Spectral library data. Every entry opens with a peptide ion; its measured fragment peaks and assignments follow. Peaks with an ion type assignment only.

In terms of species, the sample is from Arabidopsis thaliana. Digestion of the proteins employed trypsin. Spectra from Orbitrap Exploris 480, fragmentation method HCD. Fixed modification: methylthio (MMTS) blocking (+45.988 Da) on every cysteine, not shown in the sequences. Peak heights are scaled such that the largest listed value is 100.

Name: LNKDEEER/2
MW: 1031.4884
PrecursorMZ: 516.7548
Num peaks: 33
158.093 2 y1-NH3
175.120 20 y1
200.140 6 a2
211.108 11 b2-NH3
228.135 12 b2
243.146 9 NK internal
244.130 2 KD internal
287.136 2 y2-NH3
304.162 21 y2
339.204 4 b3-NH3
358.173 3 NKD internal
374.121 2 DEE internal
394.183 1 y6-H2O(2+)
394.675 12 y6-NH3(2+)
403.189 31 y6(2+)
433.205 10 y3
451.697 19 y7-NH3(2+)
454.231 3 b4-NH3
460.211 48 y7(2+)
471.258 4 b4
507.748 3 precursor-H2O(2+)
508.240 20 precursor-NH3(2+)
544.237 5 y4-H2O
562.248 35 y4
600.300 1 b5
659.266 2 y5-H2O
660.252 2 y5-NH3
677.275 100 y5
787.362 2 y6-H2O
788.344 4 y6-NH3
805.371 62 y6
902.387 12 y7-NH3
919.414 22 y7
Confidence in the match: 90%

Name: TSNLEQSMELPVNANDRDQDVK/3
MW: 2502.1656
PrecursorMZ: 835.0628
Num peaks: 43
129.103 12 y1-H2O
130.087 8 y1-NH3
147.113 21 y1
161.093 12 a2
189.088 17 b2
200.140 22 NL-CO internal
202.083 9 SN internal
219.080 8 SM internal
228.135 14 NL internal
243.135 9 LE internal
246.182 46 y2
261.091 10 ME internal
285.120 14 b3-H2O
303.131 40 b3
348.123 22 SME internal
357.178 7 NLE internal
388.220 17 a4
416.215 21 b4
461.206 6 SMEL internal
476.182 9 EQSM internal
489.271 8 y4
528.229 7 b5-NH3
545.257 10 b5
685.838 69 y12(2+)
742.384 25 y13(2+)
760.403 11 y6
797.897 6 y14-H2O(2+)
806.901 19 y14(2+)
872.422 23 y15(2+)
915.939 45 y16(2+)
970.964 11 y17-H2O(2+)
971.458 30 y8-H2O
979.968 23 y17(2+)
989.467 8 y8
1035.481 11 y18-H2O(2+)
1044.490 28 y18(2+)
1060.506 10 y9
1101.030 10 y19(2+)
1174.547 19 y10
1273.613 7 y11
1353.653 13 y12-NH3
1370.670 100 y12
1483.756 12 y13
Confidence in the match: 99%